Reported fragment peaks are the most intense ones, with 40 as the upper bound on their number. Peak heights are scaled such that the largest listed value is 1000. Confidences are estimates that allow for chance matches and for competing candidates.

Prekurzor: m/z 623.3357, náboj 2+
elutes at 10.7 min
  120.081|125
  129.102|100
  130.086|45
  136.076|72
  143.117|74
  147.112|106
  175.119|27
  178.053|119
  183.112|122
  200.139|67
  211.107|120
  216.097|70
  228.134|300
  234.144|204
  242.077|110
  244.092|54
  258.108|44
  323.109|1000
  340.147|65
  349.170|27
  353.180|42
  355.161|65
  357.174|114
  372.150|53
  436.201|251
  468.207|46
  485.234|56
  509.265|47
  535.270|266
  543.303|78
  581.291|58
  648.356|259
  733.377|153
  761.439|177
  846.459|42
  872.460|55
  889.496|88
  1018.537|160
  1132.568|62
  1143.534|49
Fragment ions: 129.102 -> y1-H2O | 130.086 -> y1-NH3 | 147.112 -> y1 | 200.139 -> a2 | 211.107 -> b2-NH3 | 216.097 -> NE-CO internal | 228.134 -> b2 | 234.144 -> y2 | 244.092 -> NE internal | 258.108 -> EQ internal | 340.147 -> b3-NH3 | 349.170 -> y3 | 357.174 -> b3 | 372.150 -> NEQ internal | 436.201 -> y4 | 468.207 -> b4-NH3 | 485.234 -> b4 | 535.270 -> y5 | 581.291 -> b5-NH3 | 648.356 -> y6 | 761.439 -> y7 | 889.496 -> y8 | 1018.537 -> y9
Hits:
* LNEQLIVSDSK	near certain
Error: -3.5 ppm
Matched intensity: 55%
Backbone bonds with an ion: 9 of 10
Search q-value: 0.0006
Protein match: Nucleolar protein 58 (nop58, Q55FI4)
Location: 86-96
Protein's organism: Dictyostelium discoideum
Order taken from the database: L1-N2

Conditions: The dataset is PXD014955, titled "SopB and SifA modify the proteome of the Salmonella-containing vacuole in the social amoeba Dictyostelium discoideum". The study's record names Dictyostelium discoideum and Salmonella enterica subsp. enterica serovar Typhimurium str. 14028S. The sample: fraction: gel slice 1. Protease: trypsin. The peptide ions were fragmented by HCD; the mass spectrometer was Q Exactive.